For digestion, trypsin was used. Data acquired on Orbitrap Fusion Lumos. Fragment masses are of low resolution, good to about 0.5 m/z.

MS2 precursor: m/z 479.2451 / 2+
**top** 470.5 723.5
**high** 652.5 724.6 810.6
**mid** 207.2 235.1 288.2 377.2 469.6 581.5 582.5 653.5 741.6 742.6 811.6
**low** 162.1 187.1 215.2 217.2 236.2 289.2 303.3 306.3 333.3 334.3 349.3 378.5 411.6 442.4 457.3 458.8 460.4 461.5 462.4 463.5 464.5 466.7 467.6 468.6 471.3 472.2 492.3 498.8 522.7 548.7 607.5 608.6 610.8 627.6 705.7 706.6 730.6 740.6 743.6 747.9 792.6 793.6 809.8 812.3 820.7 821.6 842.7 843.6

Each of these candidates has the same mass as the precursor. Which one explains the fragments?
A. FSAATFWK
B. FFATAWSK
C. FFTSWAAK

Answer: A
How many b and y ions match? 8 for A, 4 for B and 4 for C.

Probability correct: 99%
Matched peaks: 333.3 (y2), 581.5 (y4), 652.5 (y5), 723.5 (y6), 810.6 (y7), 235.1 (b2), 306.3 (b3), 377.2 (b4), 792.6 (y7-H2O), 217.2 (b2-H2O), 288.2 (b3-H2O), 460.4 (b5-H2O), 207.2 (a2), 349.3 (a4), 470.5 (precursor-H2O++), 582.5 (y4 isotope), 653.5 (y5 isotope), 724.6 (y6 isotope)